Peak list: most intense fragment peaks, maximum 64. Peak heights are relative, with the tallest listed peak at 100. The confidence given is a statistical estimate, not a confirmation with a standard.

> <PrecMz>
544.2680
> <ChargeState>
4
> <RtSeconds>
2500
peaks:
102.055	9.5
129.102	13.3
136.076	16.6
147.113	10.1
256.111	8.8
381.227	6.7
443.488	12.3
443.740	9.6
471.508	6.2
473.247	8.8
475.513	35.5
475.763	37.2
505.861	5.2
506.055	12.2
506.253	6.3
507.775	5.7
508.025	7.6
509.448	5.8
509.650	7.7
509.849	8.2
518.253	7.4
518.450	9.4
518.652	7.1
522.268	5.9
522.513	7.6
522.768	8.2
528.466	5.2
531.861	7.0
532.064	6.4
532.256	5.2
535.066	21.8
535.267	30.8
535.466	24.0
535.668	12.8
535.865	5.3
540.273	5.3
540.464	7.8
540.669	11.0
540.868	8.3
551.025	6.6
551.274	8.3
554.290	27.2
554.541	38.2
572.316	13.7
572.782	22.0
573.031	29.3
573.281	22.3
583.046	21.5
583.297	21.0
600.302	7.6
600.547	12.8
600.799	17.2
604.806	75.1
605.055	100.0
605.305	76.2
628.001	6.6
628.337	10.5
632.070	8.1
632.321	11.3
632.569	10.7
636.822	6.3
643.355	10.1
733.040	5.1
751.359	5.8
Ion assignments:
* 102.055 = imm E
* 129.102 = y1-H2O
* 136.076 = imm Y
* 147.113 = y1
* 381.227 = y3
* 473.247 = b5
* 522.268 = y5-NH3
* 572.316 = b6
* 643.355 = b7
Proposed peptide: SRAASVAENCINYQQGTPHK
Estimated confidence: about even, 45%
Neutral mass: 2173.043 Da

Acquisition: Source species: Mus musculus. Experimental condition: strain: C57BL/10J; extract: SDS lysate, MED FASP LysC and trypsin digest. The digestion used trypsin. Fragment spectra were generated by HCD and measured on Q Exactive HF.